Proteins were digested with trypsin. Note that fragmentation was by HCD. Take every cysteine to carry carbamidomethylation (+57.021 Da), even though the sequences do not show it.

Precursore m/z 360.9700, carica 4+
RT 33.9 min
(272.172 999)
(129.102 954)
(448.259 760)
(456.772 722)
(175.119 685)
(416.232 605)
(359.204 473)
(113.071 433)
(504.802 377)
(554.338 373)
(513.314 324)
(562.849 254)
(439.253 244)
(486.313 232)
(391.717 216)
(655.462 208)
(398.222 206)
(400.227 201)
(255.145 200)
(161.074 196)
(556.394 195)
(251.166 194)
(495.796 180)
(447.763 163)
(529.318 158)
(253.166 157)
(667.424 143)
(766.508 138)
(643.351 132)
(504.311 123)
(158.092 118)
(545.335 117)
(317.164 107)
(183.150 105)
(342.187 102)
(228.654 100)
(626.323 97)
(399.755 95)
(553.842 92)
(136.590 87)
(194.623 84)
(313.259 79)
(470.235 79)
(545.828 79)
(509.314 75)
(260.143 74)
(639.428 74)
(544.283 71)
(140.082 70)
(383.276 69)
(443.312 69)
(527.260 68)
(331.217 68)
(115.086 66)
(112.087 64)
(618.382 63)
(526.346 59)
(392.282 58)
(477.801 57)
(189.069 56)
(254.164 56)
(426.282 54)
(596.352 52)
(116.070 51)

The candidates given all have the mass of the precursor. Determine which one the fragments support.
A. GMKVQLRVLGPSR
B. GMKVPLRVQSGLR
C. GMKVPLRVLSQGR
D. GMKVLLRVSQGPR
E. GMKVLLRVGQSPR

Selected: E, GMKVLLRVGQSPR. Matched b and y ions by option: 10 for A, 6 for B, 6 for C, 14 for D and 16 for E.

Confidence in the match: fairly confident
Assigned peaks:
272.172	y2
448.259	y8-NH3++
456.772	y8++
175.119	y1
416.232	b4
359.204	y3
504.802	y9-NH3++
554.338	y10-NH3++
513.314	y9++
562.849	y10++
391.717	y7-NH3++
398.222	b4-H2O
400.227	y7++
255.145	y2-NH3
161.074	a2
447.763	y8-H2O++
529.318	b5
643.351	y6
504.311	y9-H2O++
158.092	y1-NH3
317.164	b3
626.323	y6-NH3
399.755	b7++
553.842	y10-H2O++
136.590	y2++
470.235	y4-NH3
260.143	int(MK)
544.283	y5
383.276	int(LLR)
527.260	y5-NH3
112.087	immonium R-NH3
618.382	y11-NH3++
477.801	b9++
189.069	b2
254.164	y2-H2O
426.282	int(LRVG)